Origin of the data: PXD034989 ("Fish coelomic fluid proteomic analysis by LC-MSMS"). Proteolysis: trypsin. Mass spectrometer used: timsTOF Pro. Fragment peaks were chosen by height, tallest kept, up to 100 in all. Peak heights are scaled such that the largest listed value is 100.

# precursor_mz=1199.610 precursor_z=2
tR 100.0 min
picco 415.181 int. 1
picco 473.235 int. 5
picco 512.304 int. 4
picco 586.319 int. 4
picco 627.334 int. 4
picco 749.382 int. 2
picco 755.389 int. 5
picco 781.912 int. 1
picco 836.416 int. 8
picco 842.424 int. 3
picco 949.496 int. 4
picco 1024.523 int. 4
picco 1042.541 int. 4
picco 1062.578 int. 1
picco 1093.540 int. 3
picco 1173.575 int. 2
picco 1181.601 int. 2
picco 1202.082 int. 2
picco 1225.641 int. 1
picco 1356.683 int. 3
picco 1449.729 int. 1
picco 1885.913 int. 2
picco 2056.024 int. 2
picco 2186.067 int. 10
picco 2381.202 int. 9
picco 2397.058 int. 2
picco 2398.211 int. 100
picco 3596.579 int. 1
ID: LVEGLDQSTVMYLISYIYYK, probability 99%
PTMs: none | Calculated mass: 2397.2178 Da | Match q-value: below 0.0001 | Measured neutral mass: 2397.205 Da | Stretches of unproven order: L1-V2, E3-L5, T9-V10, Y18-K20
Annotated peaks: precursor = 2398.211 | y18 = 2186.067 | y6 = 836.416 | b7 = 755.389 | y3 = 473.235 | b10 = 1042.541 | b6 = 627.334 | b10-H2O = 1024.523 | y4 = 586.319 | y7 = 949.496 | b5 = 512.304 | y10 = 1356.683 | y18++ = 1093.540 | b8 = 842.424 | b11 = 1173.575 | y5 = 749.382 | y9 = 1225.641 | int. EGLD = 415.181 | y8 = 1062.578 | b13 = 1449.729